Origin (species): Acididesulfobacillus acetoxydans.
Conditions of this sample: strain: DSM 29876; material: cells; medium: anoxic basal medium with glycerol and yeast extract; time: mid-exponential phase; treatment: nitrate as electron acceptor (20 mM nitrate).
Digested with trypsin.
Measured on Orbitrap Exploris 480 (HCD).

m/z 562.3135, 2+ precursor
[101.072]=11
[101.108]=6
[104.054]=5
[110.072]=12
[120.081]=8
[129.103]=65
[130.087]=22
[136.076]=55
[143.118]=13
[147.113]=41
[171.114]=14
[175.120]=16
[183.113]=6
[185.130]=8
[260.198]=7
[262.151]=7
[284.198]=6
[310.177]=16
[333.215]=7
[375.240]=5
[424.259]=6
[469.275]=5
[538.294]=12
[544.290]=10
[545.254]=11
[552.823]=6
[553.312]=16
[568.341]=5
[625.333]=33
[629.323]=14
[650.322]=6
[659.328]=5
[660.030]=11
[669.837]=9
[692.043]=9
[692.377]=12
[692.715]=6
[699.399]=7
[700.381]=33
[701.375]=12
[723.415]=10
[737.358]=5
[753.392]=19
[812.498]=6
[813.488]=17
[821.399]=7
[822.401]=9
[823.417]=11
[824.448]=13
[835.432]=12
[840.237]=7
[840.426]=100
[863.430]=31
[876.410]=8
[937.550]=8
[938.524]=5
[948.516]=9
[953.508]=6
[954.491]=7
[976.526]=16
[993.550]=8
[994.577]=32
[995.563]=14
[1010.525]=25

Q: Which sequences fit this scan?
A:
1. LGISQSYISR: firm

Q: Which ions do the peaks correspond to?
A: 101.072 imm. Q, 136.076 imm. Y, 143.118 a2, 171.114 b2, 175.120 y1, 262.151 y2, 284.198 b3, 375.240 y3, 538.294 y4, 553.312 prec-H2O²⁺, 625.333 y5, 753.392 y6, 840.426 y7, 953.508 y8, 1010.525 y9

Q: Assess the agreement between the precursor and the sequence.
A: The mass error is +8.1 ppm, as the calculated m/z is 562.3089.

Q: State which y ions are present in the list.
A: y1, y2, y3, y4, y5, y6, y7, y8 and y9.

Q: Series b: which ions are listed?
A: b2 and b3.